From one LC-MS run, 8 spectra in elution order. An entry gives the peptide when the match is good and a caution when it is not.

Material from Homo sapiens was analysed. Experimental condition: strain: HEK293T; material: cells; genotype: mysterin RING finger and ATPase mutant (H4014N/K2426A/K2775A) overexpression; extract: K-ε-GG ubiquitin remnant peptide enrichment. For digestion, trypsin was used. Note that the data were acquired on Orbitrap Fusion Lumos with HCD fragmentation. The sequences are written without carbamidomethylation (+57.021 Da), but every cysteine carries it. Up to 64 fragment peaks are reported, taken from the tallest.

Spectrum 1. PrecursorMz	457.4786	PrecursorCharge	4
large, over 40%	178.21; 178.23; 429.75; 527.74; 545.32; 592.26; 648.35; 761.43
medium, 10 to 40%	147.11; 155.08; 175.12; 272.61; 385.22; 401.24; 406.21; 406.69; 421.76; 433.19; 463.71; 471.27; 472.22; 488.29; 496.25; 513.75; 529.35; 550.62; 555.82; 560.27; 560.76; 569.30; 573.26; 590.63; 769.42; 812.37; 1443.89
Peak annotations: b8++ at 527.74 | y3 at 545.32 | b9++ at 592.26 | y1 at 175.12 | b7++ at 463.71 | b6++ at 406.69 | b6 at 812.37 | b3 at 433.19 | b4-H2O++ at 272.61
Rank 1: RM(+15.99)EELHNQEVQK(+114.04)R
Estimated confidence: very strong, 99%
Modifications: oxidation on M2 and a diglycine remnant of ubiquitin on K12; Elemental formula: C73H123N27O26S; Protein: Non-POU domain-containing octamer-binding protein (NONO, Q15233)

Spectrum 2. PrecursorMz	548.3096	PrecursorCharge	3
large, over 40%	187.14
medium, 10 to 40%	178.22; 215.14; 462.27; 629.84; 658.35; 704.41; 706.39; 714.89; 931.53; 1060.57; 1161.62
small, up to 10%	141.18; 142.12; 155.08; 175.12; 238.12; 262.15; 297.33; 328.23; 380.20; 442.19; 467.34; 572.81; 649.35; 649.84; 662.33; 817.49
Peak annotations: a2 at 187.14 | b2 at 215.14 | y10++ at 629.84 | y12++ at 714.89 | y5 at 704.41 | y11++ at 658.35 | y7 at 931.53 | y8 at 1060.57 | y4 at 462.27 | y9 at 1161.62 | y6 at 817.49 | y11-NH3++ at 649.84 | y11-H2O++ at 649.35 | y2 at 262.15 | internal-PTEN at 442.19 | y1 at 175.12
Rank 1: TILGPTENIK(+114.04)SISR
Estimated confidence: very strong, 99%
Modifications: a diglycine remnant of ubiquitin on K10; Elemental formula: C70H123N21O24; Protein: Mitochondrial-processing peptidase subunit beta (PMPCB, O75439)

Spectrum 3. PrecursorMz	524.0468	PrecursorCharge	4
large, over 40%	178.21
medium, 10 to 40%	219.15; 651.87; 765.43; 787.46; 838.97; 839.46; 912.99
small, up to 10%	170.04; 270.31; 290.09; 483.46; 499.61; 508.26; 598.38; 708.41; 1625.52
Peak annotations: y13++ at 765.43 | y14++ at 838.97 | y10++ at 651.87 | y11++ at 708.41
Rank 1: VAVFFGGLSIKK(+114.04)DEEVLK
Estimated confidence: very weak, 30%
Other contenders: VAVFFGGLSIK(+114.04)KDEEVLK - very weak, 25%; another sequence or form - weak, 45%
The peaks do not settle the modification site.

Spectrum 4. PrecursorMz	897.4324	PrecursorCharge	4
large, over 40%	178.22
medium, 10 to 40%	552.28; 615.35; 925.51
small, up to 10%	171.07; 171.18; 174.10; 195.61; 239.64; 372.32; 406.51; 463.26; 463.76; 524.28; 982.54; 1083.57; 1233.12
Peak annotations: y6 at 615.35 | y10 at 925.51 | y11 at 982.54 | y12 at 1083.57 | y10++ M+1 at 463.76 | y10++ at 463.26
Rank 1: SVGDGETVEFDVVEGEK(+114.04)GAEAANVTGPGGVPVQGSK
Estimated confidence: weak, 60%
Other contenders: another sequence or form - weak, 40%

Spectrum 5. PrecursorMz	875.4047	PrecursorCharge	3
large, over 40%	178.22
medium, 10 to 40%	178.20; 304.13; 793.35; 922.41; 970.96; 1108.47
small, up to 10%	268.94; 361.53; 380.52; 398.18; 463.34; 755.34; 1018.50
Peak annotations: y9 at 1108.47 | y7 at 793.35 | y8 at 922.41 | b3-H2O at 304.13
Rank 1: SSFYSLTSSNISK(+114.04)WELDDSSEK
Estimated confidence: weak, 60%
Other contenders: another sequence or form - weak, 40%

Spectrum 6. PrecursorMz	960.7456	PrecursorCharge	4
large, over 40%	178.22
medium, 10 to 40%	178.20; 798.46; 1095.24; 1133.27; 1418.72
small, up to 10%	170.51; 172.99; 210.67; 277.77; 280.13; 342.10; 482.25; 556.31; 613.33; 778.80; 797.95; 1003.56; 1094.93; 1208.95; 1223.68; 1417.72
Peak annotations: y15++ M+1 at 798.46 | y25++ at 1417.72 | y15++ at 797.95 | y6 at 556.31 | y7 at 613.33 | y19-H2O++ at 1003.56
Rank 1: ESVELPLTHPEYYEEMGIKPPK(+114.04)GVILYGPPGTGK
Estimated confidence: weak, 55%
Other contenders: another sequence or form - weak, 45%

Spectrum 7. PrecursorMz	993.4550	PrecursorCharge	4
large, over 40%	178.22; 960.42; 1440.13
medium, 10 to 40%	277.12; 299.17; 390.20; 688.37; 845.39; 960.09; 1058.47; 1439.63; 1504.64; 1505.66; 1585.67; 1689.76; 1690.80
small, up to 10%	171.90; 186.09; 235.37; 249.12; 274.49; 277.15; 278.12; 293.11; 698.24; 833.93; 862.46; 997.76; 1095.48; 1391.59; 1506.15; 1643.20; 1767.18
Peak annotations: y23++ M+1 at 1440.13 | y23+++ M+1 at 960.42 | b2 at 277.12 | y23++ at 1439.63 | y23+++ at 960.09 | b3 at 390.20 | internal-INA at 299.17 | y14++ at 845.39 | b6 at 688.37 | y25++ at 1585.67 | y17-NH3++ at 1058.47 | y14 at 1689.76 | a2 at 249.12 | y7 at 862.46
Rank 1: FEIINAIYEPTEEECEWKPDEEDEISEELKEK
Estimated confidence: weak, 60%
Other contenders: another sequence or form - weak, 40%

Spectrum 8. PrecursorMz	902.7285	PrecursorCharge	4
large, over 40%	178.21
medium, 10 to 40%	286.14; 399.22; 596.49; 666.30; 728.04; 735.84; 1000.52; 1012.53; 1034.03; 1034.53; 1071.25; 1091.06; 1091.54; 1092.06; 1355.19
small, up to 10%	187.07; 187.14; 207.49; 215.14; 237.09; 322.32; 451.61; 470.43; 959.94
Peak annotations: b18-NH3++ at 1034.53 | b3 at 286.14 | y19++ at 1034.03 | b4 at 399.22 | b2 at 187.07
Rank 1: DAVLLVFANK(+114.04)QDLPNAM(+15.99)NAAEITDKLGLHSLR
Estimated confidence: very weak, 30%
Other contenders: DAVLLVFANKQDLPNAM(+15.99)NAAEITDK(+114.04)LGLHSLR - very weak, 30%; another sequence or form - weak, 40%
The peaks do not settle the modification site.